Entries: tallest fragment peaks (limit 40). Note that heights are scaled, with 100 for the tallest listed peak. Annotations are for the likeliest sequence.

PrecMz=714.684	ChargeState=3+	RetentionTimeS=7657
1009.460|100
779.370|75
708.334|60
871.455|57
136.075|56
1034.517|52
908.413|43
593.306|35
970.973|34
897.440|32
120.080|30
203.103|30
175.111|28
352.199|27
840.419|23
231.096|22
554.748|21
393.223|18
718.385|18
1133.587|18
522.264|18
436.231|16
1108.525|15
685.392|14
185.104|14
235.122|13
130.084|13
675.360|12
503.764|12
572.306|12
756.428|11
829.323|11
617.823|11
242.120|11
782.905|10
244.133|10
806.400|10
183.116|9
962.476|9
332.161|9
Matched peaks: y3 +AFR at 393.22; y4 +E at 522.26; y5 +A at 593.31; y6 +D at 708.33; y7 +A at 779.37; y8 +E at 908.41; y9 +T at 1009.46; y10 +V at 1108.53; b2 +DK at 244.13; b6 at 572.31; b7 +L at 685.39; b8 +A at 756.43; b9 +D at 871.46; b9++ at 436.23; b10 +Y at 1034.52; b11 +V at 1133.59; b12++ +T at 617.82; int(TE-CO) at 203.10; int(TE) at 231.10; immonium F at 120.08; immonium Y at 136.08
Best hit: DKLSGALADYVTEADAEAFR, 0.99
Modified residues: none
Formula: C93H144N24O34
Calculated monoisotopic mass: 2141.0277 Da
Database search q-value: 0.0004
Neutral mass: 2141.030 Da
Residues the ladder does not order: D1-K2, L3-A6, A18-R20

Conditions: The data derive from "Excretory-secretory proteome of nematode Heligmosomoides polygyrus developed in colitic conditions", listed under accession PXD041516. Sampled organism(s): Heligmosomoides polygyrus bakeri. Sample details: material: excretory-secretory products; time: L4 stage (6 days post infection). For digestion, trypsin was used. What were the spectra measured on? LTQ Orbitrap Elite.